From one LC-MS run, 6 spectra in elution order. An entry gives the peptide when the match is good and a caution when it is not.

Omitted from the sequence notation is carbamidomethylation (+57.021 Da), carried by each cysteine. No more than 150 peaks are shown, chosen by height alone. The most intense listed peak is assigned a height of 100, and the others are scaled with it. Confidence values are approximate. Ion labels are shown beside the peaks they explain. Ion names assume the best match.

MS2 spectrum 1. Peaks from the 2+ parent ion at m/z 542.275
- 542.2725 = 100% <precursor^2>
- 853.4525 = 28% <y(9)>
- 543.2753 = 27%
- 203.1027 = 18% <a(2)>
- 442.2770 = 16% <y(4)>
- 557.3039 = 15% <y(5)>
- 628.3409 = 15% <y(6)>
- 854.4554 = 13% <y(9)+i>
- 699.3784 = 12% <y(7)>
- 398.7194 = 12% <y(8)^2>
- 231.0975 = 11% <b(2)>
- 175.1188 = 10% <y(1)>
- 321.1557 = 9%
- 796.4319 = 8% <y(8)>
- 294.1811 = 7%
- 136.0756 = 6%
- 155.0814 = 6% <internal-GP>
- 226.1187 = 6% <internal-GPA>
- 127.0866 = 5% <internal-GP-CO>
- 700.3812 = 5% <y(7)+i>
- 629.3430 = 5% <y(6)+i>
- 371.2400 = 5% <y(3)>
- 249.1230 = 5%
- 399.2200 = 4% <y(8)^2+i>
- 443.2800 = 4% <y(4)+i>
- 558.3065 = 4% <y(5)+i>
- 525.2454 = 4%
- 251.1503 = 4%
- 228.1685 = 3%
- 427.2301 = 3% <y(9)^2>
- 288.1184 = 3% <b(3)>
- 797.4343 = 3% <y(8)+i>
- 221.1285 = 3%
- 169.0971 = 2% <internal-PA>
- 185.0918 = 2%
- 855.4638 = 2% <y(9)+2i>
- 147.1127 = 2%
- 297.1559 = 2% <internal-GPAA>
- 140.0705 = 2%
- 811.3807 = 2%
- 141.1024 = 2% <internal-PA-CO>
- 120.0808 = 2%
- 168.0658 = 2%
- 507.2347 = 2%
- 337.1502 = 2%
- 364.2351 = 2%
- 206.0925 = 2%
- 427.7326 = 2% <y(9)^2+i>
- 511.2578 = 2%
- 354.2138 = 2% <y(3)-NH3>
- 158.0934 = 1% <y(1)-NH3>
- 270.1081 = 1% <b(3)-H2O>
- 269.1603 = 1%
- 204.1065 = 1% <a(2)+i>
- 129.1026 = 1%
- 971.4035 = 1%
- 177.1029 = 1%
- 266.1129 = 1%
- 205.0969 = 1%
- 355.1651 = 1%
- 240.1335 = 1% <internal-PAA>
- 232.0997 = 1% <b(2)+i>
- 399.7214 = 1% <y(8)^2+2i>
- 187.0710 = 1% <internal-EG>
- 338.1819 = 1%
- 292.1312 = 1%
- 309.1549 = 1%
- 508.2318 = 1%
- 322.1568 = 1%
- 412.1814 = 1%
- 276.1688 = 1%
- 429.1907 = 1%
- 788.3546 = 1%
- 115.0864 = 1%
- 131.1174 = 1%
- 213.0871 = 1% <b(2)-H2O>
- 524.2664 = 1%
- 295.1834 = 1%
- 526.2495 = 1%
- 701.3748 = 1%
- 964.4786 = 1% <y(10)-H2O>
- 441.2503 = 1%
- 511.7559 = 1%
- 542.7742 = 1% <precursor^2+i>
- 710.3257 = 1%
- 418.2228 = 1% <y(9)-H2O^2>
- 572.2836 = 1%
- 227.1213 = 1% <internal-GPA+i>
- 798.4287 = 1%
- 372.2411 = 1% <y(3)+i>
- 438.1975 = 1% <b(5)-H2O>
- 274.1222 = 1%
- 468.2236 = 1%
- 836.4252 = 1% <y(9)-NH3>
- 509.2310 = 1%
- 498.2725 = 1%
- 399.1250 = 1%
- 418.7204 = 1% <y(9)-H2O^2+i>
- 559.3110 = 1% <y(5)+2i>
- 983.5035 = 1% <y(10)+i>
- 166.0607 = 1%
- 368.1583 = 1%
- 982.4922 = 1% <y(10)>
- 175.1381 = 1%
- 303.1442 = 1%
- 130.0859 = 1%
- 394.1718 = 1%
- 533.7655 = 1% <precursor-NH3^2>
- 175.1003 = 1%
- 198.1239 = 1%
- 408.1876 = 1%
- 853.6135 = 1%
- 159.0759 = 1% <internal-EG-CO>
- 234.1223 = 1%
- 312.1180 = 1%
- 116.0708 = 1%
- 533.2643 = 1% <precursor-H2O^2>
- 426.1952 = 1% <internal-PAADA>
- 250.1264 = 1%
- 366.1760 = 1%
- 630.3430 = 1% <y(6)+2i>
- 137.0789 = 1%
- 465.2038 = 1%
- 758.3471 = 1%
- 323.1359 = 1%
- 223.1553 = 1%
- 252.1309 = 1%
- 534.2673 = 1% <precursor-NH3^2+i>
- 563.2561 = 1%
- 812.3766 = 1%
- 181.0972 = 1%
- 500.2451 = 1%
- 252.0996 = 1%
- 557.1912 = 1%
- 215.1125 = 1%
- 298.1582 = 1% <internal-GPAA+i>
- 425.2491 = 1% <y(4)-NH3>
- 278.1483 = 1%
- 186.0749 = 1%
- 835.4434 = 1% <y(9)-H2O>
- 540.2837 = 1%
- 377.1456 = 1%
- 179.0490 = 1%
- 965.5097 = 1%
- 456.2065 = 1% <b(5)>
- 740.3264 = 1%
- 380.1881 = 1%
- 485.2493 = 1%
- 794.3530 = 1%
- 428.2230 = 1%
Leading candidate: TEGPAADAPVR
Probability: 99%

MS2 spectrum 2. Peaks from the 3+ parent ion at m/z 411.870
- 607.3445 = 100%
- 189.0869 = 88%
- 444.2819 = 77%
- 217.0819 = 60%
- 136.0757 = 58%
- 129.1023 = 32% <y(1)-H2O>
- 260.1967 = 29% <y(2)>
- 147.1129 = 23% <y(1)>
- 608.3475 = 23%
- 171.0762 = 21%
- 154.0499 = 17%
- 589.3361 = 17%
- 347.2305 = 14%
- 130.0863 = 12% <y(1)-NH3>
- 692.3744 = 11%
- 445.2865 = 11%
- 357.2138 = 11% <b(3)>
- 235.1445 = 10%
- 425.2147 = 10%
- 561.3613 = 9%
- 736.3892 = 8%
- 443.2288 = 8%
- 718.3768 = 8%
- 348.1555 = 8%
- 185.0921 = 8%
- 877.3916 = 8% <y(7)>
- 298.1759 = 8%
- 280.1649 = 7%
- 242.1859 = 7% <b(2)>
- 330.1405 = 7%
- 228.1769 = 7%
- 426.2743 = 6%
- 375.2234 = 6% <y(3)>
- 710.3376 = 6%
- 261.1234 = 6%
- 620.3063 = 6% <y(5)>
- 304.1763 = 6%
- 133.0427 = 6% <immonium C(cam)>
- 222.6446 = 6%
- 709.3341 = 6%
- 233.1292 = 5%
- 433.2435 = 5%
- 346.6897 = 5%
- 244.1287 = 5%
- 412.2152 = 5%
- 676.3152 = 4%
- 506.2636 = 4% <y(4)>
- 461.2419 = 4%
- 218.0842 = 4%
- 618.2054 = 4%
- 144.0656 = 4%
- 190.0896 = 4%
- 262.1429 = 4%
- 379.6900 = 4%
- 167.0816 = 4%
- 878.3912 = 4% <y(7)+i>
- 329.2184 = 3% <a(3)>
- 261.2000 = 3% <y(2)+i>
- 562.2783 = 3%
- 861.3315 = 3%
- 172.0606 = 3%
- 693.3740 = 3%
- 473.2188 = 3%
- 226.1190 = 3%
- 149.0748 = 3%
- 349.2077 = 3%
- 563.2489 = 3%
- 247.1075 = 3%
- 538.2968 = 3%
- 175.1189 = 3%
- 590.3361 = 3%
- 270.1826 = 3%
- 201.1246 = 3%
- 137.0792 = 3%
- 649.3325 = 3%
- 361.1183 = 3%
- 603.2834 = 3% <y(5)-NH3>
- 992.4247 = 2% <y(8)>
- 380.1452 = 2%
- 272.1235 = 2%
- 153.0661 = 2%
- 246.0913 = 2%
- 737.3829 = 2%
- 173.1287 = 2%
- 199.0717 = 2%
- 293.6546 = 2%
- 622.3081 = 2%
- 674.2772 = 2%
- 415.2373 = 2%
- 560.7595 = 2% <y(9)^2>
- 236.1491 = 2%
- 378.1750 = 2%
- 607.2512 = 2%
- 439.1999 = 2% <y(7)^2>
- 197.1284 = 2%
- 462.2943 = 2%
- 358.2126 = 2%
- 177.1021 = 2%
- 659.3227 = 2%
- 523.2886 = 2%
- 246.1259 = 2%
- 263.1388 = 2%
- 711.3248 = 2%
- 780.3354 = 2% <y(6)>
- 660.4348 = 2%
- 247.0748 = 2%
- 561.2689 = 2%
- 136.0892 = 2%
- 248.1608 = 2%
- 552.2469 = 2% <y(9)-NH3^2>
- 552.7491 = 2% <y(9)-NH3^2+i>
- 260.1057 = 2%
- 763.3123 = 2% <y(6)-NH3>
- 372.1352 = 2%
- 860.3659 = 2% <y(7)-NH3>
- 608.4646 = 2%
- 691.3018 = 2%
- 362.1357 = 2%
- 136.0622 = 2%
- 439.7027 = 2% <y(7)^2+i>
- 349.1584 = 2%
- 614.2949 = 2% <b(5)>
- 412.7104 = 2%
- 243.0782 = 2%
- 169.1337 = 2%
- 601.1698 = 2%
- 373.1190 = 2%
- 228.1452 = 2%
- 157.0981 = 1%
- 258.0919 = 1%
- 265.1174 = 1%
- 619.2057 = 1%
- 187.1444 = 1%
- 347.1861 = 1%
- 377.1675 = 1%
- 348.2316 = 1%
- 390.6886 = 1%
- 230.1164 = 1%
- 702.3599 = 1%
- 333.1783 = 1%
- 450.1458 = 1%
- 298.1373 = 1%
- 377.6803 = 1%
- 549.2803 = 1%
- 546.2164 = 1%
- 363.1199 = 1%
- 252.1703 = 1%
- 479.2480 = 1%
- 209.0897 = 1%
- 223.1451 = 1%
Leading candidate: LKDPCNMDLK
Probability: 90%

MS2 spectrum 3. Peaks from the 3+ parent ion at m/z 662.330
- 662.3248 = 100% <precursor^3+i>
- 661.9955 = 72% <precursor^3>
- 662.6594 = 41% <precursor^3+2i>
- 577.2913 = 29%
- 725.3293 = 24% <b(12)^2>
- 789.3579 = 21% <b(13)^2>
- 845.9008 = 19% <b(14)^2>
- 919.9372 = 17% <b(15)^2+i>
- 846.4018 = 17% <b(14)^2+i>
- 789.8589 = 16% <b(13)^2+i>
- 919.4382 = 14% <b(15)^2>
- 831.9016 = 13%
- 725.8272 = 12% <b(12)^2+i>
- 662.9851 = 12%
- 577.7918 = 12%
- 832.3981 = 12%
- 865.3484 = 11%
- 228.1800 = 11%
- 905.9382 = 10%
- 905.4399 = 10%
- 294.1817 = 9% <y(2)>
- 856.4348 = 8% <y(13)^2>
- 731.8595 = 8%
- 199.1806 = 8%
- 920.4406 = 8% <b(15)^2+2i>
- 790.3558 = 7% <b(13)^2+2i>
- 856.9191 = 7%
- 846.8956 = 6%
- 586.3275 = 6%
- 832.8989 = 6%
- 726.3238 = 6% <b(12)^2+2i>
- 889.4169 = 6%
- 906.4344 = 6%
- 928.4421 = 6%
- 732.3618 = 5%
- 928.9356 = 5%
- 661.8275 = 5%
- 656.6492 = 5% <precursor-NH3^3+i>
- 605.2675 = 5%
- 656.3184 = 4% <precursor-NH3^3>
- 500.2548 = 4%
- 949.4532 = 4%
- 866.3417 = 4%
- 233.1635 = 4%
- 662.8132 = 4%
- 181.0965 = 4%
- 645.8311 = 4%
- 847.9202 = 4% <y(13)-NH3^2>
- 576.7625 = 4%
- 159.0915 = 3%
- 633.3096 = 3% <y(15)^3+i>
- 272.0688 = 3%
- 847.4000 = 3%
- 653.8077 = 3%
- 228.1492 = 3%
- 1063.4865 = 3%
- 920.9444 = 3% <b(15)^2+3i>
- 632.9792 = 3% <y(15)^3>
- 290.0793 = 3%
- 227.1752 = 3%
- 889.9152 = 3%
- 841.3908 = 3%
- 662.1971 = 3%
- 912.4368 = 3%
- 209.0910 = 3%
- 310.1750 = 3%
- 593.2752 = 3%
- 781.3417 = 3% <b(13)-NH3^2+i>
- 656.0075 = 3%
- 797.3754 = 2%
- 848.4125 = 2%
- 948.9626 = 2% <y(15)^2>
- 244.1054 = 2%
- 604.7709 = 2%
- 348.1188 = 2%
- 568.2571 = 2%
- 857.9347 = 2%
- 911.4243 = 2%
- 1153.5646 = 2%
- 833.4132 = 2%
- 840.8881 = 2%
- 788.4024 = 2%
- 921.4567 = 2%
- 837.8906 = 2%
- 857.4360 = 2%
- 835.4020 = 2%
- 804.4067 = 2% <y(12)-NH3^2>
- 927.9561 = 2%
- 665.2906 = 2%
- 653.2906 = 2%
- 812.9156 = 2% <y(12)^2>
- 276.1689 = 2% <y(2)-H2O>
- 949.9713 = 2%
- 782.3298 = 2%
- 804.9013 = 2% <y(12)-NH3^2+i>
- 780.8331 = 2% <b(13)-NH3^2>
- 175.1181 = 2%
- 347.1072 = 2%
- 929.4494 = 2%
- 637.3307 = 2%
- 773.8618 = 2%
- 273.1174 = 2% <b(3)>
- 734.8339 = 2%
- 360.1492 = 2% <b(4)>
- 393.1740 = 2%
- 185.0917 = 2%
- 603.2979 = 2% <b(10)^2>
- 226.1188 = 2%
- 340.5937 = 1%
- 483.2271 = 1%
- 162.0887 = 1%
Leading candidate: SGQSCYRPLREDQLFK selected as M+1
Probability: 99%

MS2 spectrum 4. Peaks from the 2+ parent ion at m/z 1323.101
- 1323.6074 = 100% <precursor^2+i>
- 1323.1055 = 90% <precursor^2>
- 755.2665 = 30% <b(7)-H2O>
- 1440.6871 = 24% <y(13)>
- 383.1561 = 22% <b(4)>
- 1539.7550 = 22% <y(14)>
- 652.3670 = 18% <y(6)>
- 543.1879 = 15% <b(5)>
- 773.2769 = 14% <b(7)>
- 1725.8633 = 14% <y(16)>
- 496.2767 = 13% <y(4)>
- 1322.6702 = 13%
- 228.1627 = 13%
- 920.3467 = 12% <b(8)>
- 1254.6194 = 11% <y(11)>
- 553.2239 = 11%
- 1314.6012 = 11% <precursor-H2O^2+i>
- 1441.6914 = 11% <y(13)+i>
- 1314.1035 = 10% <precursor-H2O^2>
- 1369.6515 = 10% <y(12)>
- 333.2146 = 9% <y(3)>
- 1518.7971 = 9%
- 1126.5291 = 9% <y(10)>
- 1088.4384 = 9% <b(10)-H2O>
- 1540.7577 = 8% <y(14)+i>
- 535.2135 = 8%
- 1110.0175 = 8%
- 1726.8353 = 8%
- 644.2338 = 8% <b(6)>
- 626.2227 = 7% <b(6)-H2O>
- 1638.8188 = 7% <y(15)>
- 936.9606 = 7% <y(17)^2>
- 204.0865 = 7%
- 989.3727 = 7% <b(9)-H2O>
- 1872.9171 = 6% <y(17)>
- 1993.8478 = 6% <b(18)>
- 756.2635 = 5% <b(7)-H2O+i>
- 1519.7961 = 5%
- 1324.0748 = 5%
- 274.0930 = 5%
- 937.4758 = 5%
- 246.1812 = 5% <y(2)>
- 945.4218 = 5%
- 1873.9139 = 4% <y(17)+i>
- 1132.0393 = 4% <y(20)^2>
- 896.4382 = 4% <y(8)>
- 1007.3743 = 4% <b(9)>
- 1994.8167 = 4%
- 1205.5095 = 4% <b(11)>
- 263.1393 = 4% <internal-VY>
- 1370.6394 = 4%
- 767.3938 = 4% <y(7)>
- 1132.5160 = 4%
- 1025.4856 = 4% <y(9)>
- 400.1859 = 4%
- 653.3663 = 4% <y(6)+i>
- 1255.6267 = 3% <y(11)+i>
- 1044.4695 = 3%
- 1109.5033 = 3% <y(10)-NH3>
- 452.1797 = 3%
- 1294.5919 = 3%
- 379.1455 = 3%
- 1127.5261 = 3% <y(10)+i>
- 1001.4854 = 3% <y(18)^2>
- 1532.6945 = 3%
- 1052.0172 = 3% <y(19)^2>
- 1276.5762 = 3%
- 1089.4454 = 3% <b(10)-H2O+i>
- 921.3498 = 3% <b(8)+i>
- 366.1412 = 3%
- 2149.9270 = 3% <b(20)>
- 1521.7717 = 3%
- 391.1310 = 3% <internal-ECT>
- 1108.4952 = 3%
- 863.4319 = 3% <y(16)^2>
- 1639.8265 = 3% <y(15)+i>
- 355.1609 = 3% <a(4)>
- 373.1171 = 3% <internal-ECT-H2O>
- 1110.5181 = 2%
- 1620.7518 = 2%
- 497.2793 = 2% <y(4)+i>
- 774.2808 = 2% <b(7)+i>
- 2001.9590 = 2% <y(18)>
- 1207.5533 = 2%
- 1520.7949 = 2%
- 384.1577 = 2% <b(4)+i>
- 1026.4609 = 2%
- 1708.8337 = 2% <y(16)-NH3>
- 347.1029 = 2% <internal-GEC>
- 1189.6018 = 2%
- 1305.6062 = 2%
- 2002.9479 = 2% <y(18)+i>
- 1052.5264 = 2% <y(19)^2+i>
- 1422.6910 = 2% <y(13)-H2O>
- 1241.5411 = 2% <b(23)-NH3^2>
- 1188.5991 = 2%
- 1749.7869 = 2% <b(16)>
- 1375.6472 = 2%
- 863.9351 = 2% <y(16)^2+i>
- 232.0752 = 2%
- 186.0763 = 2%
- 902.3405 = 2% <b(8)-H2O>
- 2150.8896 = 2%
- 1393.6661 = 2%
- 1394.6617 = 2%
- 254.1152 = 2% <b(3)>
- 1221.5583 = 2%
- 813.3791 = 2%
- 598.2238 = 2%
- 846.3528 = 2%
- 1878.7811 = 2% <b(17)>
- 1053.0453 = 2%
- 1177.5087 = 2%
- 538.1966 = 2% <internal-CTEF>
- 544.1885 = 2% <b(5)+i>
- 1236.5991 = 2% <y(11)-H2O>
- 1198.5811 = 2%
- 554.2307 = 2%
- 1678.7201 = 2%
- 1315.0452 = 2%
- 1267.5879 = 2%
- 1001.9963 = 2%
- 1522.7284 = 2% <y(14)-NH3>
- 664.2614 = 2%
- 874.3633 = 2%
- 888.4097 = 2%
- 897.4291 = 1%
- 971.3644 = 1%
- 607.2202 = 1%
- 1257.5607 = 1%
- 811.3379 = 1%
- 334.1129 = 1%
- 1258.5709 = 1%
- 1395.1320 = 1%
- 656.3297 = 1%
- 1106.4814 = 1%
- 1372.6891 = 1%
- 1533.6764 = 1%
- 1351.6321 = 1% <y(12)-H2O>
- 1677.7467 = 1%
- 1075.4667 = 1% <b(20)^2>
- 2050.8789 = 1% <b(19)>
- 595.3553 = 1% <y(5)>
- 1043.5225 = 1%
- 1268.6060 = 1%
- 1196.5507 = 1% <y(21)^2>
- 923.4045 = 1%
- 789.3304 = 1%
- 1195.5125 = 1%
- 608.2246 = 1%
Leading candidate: VN[-17.0265]GECTEFSVVADKTEEDGVYSVK
Probability: 70%

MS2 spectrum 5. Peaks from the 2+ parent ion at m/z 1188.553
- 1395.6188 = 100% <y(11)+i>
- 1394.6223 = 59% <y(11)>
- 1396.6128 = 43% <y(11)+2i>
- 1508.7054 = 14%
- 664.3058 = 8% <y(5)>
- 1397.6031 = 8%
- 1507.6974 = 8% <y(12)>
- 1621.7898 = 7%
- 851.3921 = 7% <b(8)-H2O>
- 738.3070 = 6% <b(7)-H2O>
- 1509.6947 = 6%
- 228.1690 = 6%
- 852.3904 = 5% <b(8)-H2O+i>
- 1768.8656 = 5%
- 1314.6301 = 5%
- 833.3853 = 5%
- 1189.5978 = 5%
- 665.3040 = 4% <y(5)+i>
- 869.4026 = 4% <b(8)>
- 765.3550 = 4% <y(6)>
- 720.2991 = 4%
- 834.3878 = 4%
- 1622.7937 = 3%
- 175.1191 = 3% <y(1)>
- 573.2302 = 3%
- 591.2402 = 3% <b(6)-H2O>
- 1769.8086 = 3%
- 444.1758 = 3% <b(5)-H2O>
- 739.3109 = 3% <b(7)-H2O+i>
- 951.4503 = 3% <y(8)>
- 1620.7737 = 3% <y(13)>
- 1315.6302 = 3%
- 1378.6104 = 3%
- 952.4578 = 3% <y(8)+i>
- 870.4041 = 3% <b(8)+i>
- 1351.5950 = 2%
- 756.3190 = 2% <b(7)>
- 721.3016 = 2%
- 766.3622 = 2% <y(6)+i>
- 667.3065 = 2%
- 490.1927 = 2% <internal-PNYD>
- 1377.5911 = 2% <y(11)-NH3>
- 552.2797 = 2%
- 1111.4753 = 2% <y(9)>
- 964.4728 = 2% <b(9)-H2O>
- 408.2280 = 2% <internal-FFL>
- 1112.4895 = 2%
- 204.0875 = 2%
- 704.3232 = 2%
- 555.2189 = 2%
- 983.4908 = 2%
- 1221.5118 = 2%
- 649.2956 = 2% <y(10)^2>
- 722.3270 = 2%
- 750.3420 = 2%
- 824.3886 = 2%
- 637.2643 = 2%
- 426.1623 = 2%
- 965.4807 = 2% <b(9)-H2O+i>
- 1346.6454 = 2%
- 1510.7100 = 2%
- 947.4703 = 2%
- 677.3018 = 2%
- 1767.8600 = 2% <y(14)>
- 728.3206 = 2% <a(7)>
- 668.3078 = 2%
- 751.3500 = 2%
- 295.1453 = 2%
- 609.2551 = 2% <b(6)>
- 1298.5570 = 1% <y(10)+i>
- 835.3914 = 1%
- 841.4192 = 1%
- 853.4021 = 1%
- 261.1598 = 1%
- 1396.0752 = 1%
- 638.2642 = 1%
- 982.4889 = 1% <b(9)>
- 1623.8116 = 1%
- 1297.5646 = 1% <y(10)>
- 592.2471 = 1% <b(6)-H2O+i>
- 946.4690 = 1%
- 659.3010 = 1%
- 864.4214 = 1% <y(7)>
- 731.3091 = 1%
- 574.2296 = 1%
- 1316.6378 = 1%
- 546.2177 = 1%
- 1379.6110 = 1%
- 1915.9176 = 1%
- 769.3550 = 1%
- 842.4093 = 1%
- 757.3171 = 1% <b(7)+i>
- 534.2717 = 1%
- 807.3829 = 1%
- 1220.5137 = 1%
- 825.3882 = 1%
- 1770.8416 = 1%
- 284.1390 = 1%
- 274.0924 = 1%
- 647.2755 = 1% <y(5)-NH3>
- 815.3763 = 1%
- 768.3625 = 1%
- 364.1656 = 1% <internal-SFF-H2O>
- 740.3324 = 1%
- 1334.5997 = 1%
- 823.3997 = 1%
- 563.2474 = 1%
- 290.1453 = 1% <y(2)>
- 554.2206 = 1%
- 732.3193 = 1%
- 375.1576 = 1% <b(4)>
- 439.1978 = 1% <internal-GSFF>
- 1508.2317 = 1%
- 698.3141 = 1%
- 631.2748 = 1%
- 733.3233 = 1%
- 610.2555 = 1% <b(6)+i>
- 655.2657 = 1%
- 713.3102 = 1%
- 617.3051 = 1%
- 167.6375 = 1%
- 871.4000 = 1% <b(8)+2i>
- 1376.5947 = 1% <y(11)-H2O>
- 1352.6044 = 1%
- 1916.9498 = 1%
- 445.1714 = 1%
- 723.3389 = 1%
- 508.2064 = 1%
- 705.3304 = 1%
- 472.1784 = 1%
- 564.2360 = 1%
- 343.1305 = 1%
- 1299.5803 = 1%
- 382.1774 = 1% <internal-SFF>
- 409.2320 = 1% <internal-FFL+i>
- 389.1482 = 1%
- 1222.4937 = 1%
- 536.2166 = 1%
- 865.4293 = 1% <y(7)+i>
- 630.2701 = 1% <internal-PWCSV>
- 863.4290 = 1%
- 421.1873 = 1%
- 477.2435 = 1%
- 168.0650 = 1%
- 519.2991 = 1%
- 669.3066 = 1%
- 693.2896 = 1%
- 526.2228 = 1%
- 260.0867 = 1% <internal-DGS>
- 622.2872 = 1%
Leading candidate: TTDGSFFLIPWCSVTPNYDR
Probability: 99%

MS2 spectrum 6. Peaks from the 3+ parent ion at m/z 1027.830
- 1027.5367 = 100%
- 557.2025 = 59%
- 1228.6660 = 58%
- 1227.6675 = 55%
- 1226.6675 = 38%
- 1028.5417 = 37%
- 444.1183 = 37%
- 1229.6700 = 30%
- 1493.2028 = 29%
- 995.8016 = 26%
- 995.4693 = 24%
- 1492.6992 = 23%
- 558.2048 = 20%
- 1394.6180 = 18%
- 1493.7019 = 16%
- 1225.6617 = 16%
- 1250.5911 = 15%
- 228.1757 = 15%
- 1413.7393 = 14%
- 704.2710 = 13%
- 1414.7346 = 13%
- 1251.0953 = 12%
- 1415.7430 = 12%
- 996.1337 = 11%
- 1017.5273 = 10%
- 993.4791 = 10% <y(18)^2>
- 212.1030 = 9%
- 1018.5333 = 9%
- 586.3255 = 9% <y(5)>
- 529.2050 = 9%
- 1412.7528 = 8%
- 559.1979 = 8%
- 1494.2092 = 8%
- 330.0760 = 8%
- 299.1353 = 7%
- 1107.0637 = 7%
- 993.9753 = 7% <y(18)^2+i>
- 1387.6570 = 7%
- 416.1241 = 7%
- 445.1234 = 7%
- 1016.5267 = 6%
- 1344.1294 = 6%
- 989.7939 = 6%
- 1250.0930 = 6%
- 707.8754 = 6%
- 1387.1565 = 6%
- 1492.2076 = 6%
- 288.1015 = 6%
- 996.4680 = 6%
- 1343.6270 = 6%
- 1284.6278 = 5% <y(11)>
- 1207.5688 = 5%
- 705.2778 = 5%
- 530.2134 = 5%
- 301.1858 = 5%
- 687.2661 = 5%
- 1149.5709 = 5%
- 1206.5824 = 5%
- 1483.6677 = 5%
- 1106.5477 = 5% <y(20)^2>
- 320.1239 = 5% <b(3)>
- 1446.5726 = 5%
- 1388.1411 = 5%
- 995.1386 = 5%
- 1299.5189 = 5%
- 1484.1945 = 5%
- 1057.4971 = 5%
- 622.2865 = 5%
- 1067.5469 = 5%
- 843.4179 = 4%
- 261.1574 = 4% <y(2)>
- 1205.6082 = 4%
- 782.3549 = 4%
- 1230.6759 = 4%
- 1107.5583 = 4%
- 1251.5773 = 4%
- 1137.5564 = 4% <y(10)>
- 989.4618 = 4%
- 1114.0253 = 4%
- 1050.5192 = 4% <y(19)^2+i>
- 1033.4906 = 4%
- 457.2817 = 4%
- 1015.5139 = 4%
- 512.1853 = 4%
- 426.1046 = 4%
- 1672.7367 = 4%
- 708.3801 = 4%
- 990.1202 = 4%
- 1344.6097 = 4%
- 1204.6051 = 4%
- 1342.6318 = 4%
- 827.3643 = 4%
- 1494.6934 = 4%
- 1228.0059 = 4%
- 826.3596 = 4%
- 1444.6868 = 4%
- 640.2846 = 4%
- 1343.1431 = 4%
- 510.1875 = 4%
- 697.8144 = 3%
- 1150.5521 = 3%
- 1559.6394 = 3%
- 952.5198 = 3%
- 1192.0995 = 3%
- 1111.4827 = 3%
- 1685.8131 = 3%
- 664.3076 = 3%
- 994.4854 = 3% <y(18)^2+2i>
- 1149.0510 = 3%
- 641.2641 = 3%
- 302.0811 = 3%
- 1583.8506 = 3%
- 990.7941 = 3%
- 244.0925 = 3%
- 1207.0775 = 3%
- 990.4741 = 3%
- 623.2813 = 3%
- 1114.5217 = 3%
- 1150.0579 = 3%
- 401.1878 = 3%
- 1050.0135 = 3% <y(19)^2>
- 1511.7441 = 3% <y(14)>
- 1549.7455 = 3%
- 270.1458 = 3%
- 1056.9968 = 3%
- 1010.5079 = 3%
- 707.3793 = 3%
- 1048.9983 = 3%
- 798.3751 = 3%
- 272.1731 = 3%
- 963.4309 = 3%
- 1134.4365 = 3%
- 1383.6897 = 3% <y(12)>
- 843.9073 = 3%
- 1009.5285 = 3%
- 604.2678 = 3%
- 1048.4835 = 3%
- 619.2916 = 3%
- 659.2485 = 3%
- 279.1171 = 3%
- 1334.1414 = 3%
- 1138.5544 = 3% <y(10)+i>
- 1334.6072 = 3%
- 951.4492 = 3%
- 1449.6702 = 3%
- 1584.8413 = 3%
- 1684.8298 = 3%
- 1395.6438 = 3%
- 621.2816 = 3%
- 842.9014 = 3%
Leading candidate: FDGTDYGILLSQQMGAVFALDHDPVENK selected as M+1
Probability: 90%

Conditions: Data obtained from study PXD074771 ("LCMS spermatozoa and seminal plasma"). The biological material was derived from Equus caballus. Paired proteomic comparison of seminal plasma and spermatozoa fractions obtained from the same ejaculates of adult stallions. The aim is to compare abundance-based functional specialization between the two semen compartments. Ejaculates separated into seminal plasma and sperm pellet; proteins digested and analysed by Vanquish nanoLC with Orbitrap Exploris 240 in DDA mode; Sequest HT search against horse UniProt proteome, 1% FDR. Recorded for this sample: material: seminal plasma. Enzymatic digestion was performed using trypsin. Tandem mass spectra were obtained by HCD.